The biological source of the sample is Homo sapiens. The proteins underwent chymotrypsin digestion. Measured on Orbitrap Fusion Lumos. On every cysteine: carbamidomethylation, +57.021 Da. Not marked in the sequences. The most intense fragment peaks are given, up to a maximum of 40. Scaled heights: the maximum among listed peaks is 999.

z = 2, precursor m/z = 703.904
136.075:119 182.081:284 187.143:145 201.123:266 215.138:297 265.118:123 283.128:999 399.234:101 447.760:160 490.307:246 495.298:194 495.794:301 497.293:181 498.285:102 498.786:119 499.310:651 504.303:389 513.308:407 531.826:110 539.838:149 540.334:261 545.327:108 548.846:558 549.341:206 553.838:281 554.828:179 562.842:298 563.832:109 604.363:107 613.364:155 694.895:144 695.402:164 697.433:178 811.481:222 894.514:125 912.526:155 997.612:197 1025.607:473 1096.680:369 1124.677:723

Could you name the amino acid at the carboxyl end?
Y, tyrosine.

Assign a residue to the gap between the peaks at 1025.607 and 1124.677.
The step is 99.070; valine (V) has residue mass 99.068 and matches it.

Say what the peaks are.
* 283.128 = y2
* 1124.677 = b10
* 1025.607 = b9
* 513.308 = b9++
* 504.303 = b9-H2O++
* 1096.680 = a10
* 562.842 = b10++
* 215.138 = a2
* 182.081 = y1
* 553.838 = b10-H2O++
* 201.123 = internal VT
* 811.481 = b7
* 997.612 = a9
* 697.433 = b6
* 695.402 = parent-H2O++ 13C
* 447.760 = b8-H2O++
* 613.364 = b11++
* 912.526 = b8
* 694.895 = parent-H2O++
* 894.514 = b8-H2O
* 265.118 = y2-H2O
* 136.075 = immonium Y
* 604.363 = b11-H2O++
* 399.234 = b3

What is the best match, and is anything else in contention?
ELRKGINTLVTY (99%)

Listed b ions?
b3, b6, b7, b8, b9, b10 and b11.

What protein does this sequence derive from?
Cytochrome c oxidase subunit 5A, mitochondrial (COX5A, P20674), residues 69 to 80.